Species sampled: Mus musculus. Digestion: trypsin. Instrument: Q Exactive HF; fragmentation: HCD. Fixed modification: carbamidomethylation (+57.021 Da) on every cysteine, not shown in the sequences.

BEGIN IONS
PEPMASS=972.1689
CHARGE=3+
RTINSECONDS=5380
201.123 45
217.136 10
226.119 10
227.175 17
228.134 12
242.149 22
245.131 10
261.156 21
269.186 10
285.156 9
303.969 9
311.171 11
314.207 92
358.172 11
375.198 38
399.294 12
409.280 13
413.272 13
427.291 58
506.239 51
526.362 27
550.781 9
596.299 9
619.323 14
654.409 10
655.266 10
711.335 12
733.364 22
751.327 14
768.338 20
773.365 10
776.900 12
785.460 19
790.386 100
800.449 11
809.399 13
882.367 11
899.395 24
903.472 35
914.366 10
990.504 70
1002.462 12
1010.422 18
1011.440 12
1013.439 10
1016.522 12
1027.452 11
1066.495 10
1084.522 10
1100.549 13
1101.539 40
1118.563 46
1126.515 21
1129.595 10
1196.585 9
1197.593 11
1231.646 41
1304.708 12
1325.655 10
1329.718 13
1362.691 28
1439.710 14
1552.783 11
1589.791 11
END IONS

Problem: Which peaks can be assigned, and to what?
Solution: 201.123 = b2, 217.136 = internal LM-CO, 226.119 = internal PQ, 227.175 = internal LL, 228.134 = internal VQ, 242.149 = internal IQ, 245.131 = internal LM, 261.156 = y2, 285.156 = internal IGN, 314.207 = b3, 358.172 = y3-NH3, 375.198 = y3, 399.294 = a4, 409.280 = b4-H2O, 427.291 = b4, 506.239 = y4, 526.362 = b5, 550.781 = y10-H2O 2+, 619.323 = y5, 711.335 = internal PQEENL, 733.364 = y6, 773.365 = y7-NH3, 785.460 = b7, 790.386 = y7, 903.472 = y8, 990.504 = y9, 1100.549 = y10-H2O, 1101.539 = y10-NH3, 1118.563 = y10, 1231.646 = y11, 1362.691 = y12, 1439.710 = b13

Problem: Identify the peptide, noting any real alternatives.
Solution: SLLIVQMGPQEENLMIQSIGNIMNNK
Estimated confidence: 99%

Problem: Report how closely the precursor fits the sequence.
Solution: Since the calculated m/z is 972.1660, the error works out to +3.0 ppm.

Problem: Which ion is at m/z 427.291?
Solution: The annotation at m/z 427.291 is b4, which stands for the first 4 residues (SLLI), charge 1+.